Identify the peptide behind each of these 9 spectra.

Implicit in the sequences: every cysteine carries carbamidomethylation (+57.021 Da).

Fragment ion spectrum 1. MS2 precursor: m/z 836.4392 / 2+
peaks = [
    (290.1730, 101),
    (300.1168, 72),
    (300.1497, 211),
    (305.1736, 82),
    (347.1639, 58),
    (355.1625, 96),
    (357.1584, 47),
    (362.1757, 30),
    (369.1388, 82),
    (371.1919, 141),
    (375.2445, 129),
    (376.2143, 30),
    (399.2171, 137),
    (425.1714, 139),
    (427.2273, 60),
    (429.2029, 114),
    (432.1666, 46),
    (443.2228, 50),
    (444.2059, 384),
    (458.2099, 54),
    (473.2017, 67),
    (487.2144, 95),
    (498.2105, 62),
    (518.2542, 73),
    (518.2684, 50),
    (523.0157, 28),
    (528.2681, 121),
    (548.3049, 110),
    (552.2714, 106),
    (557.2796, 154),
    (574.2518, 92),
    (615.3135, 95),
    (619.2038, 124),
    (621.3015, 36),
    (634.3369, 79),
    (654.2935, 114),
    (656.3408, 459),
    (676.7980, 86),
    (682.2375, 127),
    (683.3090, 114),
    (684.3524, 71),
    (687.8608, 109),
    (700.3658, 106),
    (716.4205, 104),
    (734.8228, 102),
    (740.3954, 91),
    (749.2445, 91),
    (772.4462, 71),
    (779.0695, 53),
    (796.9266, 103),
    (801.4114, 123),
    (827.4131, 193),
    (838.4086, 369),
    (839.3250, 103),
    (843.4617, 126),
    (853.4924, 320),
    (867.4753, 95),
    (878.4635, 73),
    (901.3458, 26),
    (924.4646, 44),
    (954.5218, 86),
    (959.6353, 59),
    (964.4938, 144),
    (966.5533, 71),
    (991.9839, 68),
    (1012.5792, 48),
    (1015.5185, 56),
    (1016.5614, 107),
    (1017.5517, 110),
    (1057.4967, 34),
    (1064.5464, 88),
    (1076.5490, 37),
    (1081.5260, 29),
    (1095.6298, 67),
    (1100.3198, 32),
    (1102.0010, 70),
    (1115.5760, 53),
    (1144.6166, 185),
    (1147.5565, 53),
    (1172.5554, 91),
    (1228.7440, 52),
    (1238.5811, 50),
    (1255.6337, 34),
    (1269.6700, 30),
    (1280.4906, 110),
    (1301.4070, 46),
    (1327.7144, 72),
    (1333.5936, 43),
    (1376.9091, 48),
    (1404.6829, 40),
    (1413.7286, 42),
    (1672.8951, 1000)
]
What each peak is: 853.4924 = y7; 300.1497 = b3; 1144.6166 = y9; 399.2171 = b4; 528.2681 = b5; 1016.5614 = y8; 716.4205 = y6; 1255.6337 = y10-H2O; 1269.6700 = b11
Ranking:
1. GELVEQYHSLLVER - 0.90
Matched intensity: 13%; Stretches of unproven order: G1-L3, S9-L11, V12-R14

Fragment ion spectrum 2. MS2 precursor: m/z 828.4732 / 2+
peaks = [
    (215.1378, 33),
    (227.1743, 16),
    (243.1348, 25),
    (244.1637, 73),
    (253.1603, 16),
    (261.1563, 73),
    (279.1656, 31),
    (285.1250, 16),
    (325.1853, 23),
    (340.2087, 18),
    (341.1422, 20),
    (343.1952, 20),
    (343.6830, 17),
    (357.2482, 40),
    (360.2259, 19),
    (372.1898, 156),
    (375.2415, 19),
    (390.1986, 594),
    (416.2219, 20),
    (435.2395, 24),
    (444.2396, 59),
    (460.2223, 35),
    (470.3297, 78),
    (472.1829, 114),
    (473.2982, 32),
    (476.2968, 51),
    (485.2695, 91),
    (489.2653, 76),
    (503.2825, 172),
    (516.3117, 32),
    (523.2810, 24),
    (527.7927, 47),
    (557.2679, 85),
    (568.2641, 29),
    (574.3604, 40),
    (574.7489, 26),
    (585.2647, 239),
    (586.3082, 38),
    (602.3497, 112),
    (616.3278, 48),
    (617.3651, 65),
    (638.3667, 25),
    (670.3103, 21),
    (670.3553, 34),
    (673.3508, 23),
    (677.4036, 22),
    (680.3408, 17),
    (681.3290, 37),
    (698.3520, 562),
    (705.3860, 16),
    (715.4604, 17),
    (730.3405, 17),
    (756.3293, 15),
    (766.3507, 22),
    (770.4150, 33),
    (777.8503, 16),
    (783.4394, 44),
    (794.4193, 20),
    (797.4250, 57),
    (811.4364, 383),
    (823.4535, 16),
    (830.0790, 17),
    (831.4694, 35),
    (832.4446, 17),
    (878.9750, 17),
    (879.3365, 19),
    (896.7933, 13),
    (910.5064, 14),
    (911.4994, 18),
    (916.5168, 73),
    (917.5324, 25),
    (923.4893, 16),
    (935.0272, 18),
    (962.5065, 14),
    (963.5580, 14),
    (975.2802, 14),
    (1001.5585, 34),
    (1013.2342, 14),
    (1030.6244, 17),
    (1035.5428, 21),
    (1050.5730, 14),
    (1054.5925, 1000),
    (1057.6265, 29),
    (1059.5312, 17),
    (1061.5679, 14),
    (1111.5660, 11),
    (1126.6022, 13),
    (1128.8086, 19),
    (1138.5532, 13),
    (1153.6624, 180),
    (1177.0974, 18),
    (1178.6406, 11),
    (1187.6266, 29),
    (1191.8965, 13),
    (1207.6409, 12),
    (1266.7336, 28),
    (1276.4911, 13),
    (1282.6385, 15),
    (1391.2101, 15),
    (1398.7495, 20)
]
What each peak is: 1054.5925 = y9; 390.1986 = b3; 698.3520 = int. PQDMII; 585.2647 = int. PQDMI; 1153.6624 = y10; 503.2825 = b4; 372.1898 = b3-H2O; 472.1829 = int. PQDM; 602.3497 = b5; 485.2695 = b4-H2O; 470.3297 = y4; 261.1563 = int. IF; 244.1637 = y2; 527.7927 = y9++; 357.2482 = y3; 215.1378 = a2; 1266.7336 = y11; 243.1348 = b2; 325.1853 = int. VPQ; 341.1422 = int. PQD; 360.2259 = int. FLV; 227.1743 = int. II
Ranking:
1. EIFLVPQDMIILPK - 0.99
Matched intensity: 61%; Protein's organism: Mus musculus; Stretches of unproven order: E1-I2, P6-I10, P13-K14

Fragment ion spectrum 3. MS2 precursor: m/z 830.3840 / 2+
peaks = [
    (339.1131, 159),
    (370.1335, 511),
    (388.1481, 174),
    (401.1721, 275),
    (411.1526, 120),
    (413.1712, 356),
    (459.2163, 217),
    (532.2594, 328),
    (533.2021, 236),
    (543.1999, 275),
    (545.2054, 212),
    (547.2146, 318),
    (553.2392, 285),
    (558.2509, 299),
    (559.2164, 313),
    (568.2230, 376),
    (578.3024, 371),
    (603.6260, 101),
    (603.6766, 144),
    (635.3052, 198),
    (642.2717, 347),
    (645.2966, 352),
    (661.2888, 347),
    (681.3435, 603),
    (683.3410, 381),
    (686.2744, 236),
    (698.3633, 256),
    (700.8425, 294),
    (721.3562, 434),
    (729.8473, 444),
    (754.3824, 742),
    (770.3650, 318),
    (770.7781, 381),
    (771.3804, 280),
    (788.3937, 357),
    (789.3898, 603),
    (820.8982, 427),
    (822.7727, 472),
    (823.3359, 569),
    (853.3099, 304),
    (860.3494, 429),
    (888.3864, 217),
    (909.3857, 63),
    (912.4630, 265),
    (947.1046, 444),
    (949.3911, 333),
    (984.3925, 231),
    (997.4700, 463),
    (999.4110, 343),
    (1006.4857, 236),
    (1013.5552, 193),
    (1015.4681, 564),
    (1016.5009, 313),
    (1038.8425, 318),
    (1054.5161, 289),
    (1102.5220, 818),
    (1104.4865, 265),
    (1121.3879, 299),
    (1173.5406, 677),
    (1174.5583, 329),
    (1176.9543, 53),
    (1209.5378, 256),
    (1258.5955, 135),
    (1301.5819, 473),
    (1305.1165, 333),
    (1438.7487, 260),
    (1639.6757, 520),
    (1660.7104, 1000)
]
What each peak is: 1102.5220 = y10; 1173.5406 = y11; 789.3898 = y7; 1015.4681 = y9; 370.1335 = b4-H2O; 997.4700 = y9-H2O; 645.2966 = b7; 558.2509 = b6; 771.3804 = y7-H2O; 388.1481 = b4
Ranking:
1. SDQGVASPEWQSGSPK - 0.90
Matched intensity: 20%; Protein's organism: Mus musculus; Stretches of unproven order: S1-G4, P8-E9, W10-K16

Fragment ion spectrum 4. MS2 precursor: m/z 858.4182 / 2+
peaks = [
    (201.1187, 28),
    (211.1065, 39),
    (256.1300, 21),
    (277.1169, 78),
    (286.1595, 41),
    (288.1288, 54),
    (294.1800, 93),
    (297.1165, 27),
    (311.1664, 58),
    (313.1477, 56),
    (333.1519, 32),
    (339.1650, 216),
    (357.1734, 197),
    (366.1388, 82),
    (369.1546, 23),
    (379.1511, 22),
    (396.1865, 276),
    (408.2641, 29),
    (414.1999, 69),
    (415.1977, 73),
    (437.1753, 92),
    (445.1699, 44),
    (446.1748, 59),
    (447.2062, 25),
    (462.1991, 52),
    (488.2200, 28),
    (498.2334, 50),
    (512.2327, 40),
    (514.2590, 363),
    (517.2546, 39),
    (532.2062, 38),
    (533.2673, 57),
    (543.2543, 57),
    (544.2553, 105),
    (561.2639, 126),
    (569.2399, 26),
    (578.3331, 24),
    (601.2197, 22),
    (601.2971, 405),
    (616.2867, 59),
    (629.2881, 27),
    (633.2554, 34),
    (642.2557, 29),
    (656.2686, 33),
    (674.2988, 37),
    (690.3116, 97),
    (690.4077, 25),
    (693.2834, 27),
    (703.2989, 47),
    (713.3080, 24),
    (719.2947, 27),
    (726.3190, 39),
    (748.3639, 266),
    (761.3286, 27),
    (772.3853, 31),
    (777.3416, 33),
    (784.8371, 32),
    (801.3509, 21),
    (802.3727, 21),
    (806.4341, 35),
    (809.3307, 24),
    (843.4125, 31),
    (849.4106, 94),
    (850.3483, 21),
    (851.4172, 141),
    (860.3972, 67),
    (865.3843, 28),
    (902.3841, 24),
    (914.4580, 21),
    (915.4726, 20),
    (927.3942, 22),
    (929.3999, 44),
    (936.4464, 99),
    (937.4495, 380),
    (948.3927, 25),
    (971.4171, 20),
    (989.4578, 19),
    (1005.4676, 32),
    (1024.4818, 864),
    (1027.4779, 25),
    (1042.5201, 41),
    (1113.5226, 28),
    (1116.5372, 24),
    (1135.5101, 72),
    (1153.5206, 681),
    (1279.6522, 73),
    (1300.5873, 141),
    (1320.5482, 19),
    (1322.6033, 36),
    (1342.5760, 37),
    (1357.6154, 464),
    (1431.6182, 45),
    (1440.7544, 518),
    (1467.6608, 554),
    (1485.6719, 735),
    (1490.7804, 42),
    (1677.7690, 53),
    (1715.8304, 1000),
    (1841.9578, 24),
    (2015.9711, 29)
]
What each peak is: 1715.8304 = prec; 849.4106 = prec-H2O++; 1042.5201 = y9; 512.2327 = y4; 772.3853 = y6; 914.4580 = y8; 802.3727 = b7
Ranking:
1. ITLDCAQAAFISYDK - 0.90
Matched intensity: 12%; Protein's organism: Mus musculus; Stretches of unproven order: I1-A6, F10-I11, S12-K15

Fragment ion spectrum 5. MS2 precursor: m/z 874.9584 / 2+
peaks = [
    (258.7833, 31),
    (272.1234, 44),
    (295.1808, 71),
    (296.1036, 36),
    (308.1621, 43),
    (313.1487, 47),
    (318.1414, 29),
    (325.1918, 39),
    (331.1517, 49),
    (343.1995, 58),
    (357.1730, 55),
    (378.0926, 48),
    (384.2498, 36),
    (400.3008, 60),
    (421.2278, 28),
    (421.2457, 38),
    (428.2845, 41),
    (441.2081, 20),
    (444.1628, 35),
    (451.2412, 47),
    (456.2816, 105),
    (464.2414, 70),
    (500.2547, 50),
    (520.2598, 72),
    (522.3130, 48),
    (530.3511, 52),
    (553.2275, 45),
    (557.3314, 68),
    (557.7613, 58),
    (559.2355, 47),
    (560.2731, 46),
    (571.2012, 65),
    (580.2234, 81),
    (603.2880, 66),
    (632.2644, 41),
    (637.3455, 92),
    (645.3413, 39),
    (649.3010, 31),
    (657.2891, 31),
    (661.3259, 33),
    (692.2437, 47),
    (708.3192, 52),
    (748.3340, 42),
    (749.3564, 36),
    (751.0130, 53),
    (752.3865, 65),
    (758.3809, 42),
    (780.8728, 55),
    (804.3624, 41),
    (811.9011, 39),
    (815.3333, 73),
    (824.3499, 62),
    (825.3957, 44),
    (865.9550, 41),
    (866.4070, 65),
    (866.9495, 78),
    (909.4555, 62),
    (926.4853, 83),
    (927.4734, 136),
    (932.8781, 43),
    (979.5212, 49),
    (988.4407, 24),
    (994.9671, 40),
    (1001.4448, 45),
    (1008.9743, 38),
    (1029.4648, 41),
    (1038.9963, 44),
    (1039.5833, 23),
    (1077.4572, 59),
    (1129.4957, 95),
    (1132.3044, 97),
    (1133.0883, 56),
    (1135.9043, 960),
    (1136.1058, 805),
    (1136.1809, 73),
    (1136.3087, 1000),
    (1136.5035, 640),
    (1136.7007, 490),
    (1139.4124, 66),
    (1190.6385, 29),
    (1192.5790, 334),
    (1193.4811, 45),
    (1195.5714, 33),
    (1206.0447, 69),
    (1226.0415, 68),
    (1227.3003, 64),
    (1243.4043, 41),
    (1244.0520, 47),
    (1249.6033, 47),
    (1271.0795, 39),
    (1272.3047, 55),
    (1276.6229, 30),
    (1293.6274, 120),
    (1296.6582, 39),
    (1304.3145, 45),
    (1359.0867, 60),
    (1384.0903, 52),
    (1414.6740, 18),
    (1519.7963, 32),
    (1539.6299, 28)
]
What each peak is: 1192.5790 = y10; 1293.6274 = y11; 456.2816 = b4; 637.3455 = y5; 557.3314 = b5; 752.3865 = y6; 343.1995 = b3; 979.5212 = b9-H2O; 865.9550 = prec-H2O++; 428.2845 = a4; 325.1918 = b3-H2O; 1519.7963 = y13; 1276.6229 = y11-NH3
Ranking:
1. TQILTPNTQDELTFK - 0.90
Matched intensity: 12%; Protein's organism: Mus musculus; Stretches of unproven order: T1-Q2, P6-Q9, E11-K15

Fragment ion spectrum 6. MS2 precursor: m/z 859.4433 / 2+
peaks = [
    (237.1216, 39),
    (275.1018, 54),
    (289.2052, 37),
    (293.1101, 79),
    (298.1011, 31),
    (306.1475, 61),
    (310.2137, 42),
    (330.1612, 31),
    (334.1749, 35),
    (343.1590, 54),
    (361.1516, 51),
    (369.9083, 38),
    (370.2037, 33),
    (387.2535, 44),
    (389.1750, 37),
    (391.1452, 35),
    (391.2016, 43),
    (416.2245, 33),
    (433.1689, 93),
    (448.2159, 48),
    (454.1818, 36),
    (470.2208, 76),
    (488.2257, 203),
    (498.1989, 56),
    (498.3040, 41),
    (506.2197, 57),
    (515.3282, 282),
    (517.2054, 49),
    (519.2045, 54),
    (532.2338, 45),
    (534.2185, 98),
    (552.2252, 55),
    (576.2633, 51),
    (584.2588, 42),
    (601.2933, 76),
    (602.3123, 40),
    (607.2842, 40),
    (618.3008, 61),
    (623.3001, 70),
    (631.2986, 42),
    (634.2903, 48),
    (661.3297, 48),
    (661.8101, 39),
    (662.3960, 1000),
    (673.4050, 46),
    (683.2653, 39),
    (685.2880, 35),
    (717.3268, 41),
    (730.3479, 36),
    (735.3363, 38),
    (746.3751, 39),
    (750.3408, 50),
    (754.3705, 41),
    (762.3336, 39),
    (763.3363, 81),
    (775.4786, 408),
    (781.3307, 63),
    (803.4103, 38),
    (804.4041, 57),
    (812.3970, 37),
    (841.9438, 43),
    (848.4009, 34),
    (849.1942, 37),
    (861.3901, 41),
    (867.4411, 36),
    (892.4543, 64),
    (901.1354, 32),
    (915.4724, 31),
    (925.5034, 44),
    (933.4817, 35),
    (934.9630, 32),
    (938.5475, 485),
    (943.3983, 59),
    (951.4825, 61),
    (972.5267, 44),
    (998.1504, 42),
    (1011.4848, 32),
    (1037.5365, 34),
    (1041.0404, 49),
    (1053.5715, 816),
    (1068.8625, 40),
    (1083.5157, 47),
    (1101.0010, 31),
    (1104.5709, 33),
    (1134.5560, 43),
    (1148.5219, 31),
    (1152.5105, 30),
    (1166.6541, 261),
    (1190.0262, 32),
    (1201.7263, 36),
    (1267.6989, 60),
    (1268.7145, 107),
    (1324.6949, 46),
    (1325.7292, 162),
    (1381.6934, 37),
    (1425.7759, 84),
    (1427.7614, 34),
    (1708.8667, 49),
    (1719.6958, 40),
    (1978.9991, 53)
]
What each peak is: 662.3960 = y5; 1053.5715 = y8; 938.5475 = y7; 775.4786 = y6; 515.3282 = y4; 1166.6541 = y9; 534.2185 = b5-H2O; 433.1689 = b4-H2O; 1425.7759 = y12; 293.1101 = b2; 1267.6989 = y10; 943.3983 = b8; 552.2252 = b5; 275.1018 = b2-H2O; 498.3040 = y4-NH3; 762.3336 = b7-H2O
Ranking:
1. EYTGTLDYLFNIIR - 0.99
Matched intensity: 49%; Protein's organism: Mus musculus; Stretches of unproven order: E1-Y2, T3-G4, N11-R14

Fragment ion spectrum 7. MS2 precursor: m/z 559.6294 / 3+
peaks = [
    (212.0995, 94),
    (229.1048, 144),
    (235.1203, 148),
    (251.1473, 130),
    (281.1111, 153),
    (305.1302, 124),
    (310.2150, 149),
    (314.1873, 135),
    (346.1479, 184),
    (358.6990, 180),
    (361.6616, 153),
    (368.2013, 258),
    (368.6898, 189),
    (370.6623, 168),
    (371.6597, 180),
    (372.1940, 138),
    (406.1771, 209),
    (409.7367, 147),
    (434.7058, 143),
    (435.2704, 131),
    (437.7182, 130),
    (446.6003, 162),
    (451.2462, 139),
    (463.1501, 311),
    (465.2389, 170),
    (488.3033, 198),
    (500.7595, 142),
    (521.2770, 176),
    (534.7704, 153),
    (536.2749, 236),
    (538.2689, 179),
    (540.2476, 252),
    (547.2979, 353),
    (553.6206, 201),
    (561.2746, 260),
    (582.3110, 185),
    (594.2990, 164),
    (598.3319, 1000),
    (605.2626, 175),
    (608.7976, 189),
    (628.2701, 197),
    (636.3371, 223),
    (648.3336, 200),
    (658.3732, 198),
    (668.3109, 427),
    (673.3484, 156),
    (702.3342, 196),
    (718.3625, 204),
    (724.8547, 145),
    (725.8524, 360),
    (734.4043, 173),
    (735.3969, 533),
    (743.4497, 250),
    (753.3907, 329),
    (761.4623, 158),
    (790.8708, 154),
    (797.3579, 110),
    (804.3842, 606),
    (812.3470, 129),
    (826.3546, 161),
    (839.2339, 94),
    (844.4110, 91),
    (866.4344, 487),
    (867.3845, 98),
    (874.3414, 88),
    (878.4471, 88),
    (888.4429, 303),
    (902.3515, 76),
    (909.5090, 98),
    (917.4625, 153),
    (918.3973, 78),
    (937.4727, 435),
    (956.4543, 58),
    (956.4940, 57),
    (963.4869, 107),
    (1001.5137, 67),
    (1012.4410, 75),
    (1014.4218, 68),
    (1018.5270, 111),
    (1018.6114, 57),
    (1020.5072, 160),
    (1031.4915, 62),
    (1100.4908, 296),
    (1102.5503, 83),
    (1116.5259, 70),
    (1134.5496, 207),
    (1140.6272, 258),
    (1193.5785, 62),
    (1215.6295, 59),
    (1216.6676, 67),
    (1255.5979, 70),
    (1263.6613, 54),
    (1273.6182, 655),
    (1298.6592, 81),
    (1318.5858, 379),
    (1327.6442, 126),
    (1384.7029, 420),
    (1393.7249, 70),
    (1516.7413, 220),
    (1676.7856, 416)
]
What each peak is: 1140.6272 = b10; 636.3371 = y5; 553.6206 = prec-H2O+++; 658.3732 = b6-H2O; 521.2770 = b9++; 235.1203 = b2; 372.1940 = y3-H2O; 909.5090 = b8-NH3; 1102.5503 = y9; 1001.5137 = y8; 1215.6295 = y10
Ranking:
1. HPNIITLHDVFENK - 0.90
Matched intensity: 9%; Protein's organism: Mus musculus; Stretches of unproven order: H1-P2, N3-I4, L7-D9, F11-K14

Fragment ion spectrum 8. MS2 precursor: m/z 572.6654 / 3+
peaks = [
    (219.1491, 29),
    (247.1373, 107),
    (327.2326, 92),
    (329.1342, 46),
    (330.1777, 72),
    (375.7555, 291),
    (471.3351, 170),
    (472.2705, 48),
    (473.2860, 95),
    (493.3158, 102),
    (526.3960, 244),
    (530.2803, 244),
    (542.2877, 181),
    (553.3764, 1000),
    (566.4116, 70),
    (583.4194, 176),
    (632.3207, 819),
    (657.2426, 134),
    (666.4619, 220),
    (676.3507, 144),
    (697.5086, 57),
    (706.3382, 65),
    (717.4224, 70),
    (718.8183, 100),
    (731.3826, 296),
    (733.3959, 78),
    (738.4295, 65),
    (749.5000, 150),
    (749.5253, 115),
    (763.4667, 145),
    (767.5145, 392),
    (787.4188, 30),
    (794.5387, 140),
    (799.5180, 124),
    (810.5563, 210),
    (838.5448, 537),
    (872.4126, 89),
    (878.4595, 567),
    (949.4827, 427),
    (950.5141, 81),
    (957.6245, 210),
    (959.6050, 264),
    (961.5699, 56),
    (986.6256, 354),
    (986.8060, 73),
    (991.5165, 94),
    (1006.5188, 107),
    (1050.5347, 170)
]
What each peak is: 553.3764 = b5; 632.3207 = y5; 878.4595 = y7; 838.5448 = b8; 949.4827 = y8; 767.5145 = b7; 731.3826 = y6; 666.4619 = b6; 810.5563 = a8; 1050.5347 = y9; 749.5000 = b7-H2O; 493.3158 = b9++
Ranking:
1. RLVALLTAFVCSLPR - 0.90
Matched intensity: 52%; Protein's organism: Mus musculus; Stretches of unproven order: R1-L5, C11-R15

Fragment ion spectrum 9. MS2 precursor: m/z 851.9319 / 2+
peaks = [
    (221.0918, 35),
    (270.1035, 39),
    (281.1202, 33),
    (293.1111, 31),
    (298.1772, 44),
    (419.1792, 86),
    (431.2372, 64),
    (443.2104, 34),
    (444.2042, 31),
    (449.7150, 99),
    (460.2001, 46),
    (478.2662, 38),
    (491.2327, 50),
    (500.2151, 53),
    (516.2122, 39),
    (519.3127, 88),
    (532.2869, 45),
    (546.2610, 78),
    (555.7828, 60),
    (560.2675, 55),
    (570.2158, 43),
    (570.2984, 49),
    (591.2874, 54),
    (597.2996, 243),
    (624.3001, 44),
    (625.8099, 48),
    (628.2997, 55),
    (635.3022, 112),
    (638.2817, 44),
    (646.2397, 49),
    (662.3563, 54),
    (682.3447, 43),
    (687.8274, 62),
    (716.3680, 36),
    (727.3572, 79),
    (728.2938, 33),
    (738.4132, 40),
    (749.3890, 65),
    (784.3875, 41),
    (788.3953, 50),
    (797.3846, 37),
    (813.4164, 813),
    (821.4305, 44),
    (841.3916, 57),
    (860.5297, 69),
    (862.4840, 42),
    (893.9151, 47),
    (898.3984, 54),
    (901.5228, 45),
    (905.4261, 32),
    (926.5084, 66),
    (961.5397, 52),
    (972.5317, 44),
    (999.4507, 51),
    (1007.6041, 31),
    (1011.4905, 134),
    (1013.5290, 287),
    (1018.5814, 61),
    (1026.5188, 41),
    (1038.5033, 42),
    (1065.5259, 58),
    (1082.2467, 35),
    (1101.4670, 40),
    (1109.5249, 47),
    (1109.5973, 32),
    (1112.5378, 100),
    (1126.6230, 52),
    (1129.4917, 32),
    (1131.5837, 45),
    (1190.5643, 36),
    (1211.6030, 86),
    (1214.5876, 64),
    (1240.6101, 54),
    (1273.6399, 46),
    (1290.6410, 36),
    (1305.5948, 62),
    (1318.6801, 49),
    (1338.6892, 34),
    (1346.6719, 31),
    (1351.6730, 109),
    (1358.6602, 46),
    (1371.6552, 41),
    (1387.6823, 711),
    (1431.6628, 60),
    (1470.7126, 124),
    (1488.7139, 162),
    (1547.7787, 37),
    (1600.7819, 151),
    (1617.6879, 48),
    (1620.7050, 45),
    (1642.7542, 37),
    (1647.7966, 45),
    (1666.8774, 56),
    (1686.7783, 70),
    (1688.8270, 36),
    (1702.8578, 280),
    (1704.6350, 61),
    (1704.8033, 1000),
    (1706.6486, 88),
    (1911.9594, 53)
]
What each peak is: 813.4164 = y8; 1013.5290 = y10; 546.2610 = y5; 926.5084 = y9; 431.2372 = y4; 1126.6230 = y11; 716.3680 = y7; 1109.5973 = y11-NH3
Ranking:
1. ASMSAELSIPGLDNAAR - 0.90
Matched intensity: 17%; Protein's organism: Mus musculus; Stretches of unproven order: A1-E6, G11-L12, N14-R17

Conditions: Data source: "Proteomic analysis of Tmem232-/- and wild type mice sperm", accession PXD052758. The sample was taken from Mus musculus. Protease: trypsin. Spectra were acquired on timsTOF Pro. The peak lists were processed by MaxQuant, which moves fragments of known charge to their 1+ m/z.